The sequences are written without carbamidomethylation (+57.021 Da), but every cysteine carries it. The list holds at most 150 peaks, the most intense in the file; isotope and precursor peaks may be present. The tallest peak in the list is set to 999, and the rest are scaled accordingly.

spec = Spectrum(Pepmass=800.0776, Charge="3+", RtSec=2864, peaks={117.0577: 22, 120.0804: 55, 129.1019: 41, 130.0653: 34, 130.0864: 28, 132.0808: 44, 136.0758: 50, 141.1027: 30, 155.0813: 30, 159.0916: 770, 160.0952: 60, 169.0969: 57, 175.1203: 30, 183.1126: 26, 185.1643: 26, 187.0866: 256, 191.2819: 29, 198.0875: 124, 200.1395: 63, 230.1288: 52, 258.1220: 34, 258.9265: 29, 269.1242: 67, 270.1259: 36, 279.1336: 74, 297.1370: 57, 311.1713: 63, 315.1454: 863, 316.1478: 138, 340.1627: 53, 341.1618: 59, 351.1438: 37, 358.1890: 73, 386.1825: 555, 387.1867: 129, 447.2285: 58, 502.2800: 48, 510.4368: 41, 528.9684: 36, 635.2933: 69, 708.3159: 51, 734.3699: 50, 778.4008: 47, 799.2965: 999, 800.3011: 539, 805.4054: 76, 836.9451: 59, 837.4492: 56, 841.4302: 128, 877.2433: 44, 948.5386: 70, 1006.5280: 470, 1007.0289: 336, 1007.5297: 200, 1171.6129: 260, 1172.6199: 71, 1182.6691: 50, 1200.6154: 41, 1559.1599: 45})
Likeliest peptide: GAWAPAGNPGPLHPLGVAVGMAGSGR at M+1 - 85% or another sequence or form - 15%
Modifications: none | Chemical formula: C106H165N33O29S | Cleavages seen: 9 of 25 | Neutral mass: 2397.211 Da (M+1 peak) | Order not fixed by the main ion series: G1-W3, P5-N8, P9-H13, P14-V17, G20-M21, A22-G25
Peak annotations:
141.10: AP-28 internal
155.08: PG internal
159.09: imm W
160.10: imm W M+1
169.10: AP internal
175.12: y1
230.13: AW-28 internal
258.12: AW internal
269.12: GNP internal
297.14: b3-18
315.15: b3
316.15: b3 M+1
340.16: PAGN internal
358.19: y4-18
386.18: b4
387.19: b4 M+1
447.23: y5
502.28: PGPLH internal
635.29: y7
708.32: b8-17
734.37: y8
805.41: y9
836.95: y18^2
837.45: y18^2 M+1
1006.53: y22^2
1007.03: y22^2 M+1
1007.53: y22^2 M+2
1171.61: y13
1172.62: y13 M+1

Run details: The material is from Homo sapiens. Note that fragmentation was by HCD.